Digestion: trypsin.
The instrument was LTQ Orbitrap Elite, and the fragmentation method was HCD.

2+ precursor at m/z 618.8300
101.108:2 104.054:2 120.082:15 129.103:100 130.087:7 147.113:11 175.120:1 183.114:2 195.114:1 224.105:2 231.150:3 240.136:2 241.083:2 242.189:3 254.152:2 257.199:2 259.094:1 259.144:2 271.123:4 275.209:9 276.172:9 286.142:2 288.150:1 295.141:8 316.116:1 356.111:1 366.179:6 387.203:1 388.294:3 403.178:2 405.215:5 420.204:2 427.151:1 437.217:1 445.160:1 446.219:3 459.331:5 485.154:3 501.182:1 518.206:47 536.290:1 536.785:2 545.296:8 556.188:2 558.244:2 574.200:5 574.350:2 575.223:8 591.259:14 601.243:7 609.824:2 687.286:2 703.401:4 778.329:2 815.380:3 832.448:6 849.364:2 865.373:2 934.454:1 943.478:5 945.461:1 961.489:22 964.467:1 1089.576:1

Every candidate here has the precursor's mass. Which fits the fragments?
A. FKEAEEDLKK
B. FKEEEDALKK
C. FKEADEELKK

Option B.

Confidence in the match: almost certain
Peak assignments: {"101.11": "imm(K)", "120.08": "imm(F)", "129.10": "y1-H2O", "130.09": "y1-NH3", "147.11": "y1", "257.20": "y2-H2O", "259.14": "b2-NH3", "275.21": "y2", "276.17": "b2", "316.12": "EDA internal", "387.20": "b3-H2O", "388.29": "y3", "405.22": "b3", "445.16": "EEDA internal", "459.33": "y4", "536.29": "y9-H2O^2", "536.79": "y9-NH3^2", "545.30": "y9^2", "609.82": "parent-H2O^2", "703.40": "y6", "778.33": "b6", "832.45": "y7", "849.36": "b7", "943.48": "y8-H2O", "961.49": "y8", "1089.58": "y9"}